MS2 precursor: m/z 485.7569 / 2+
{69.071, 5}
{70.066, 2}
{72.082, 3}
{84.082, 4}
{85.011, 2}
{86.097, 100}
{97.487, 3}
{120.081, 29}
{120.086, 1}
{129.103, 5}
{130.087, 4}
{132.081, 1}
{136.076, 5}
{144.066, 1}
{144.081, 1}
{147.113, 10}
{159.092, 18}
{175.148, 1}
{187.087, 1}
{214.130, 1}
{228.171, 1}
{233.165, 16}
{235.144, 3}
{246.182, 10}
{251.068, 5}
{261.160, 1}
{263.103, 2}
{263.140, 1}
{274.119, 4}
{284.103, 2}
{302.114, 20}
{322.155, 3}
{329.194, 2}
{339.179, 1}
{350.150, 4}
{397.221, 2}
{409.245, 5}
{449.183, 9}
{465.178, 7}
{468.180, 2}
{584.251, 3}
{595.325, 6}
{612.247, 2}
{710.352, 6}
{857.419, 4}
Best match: IFDWYVK
Reliability: 99%
Could also be: none
Modified residues: none; Molecular formula: C50H67N9O11; Precursor mass error: +3.3 ppm; Share of listed intensity explained: 89%; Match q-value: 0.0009; Neutral mass: 969.499 Da; Order taken from the database: none
Peak annotations:
- imm L/I, 86.097
- imm F, 120.081
- internal DW, 302.114
- imm W, 159.092
- a2, 233.165
- y1, 147.113
- y2, 246.182
- internal FDW, 449.183
- internal DWY, 465.178
- y5, 710.352
- y4, 595.325
- y3, 409.245
- imm Y, 136.076
- y1-H2O, 129.103
- internal DW-CO, 274.119
- y6, 857.419
- y1-NH3, 130.087
- imm K-NH3, 84.082
- internal WY, 350.150
- imm V, 72.082
- internal WY-CO, 322.155
- internal YV-CO, 235.144
- internal FDWY, 612.247
- internal FD, 263.103
- b2, 261.160
- internal YV, 263.140
- y2-H2O, 228.171

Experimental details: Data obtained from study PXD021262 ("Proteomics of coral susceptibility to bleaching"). Sample conditions: organism: Montipora capitata; material: coral tissue and skeletal matrix. Protease: trypsin. Acquired on Q Exactive with HCD.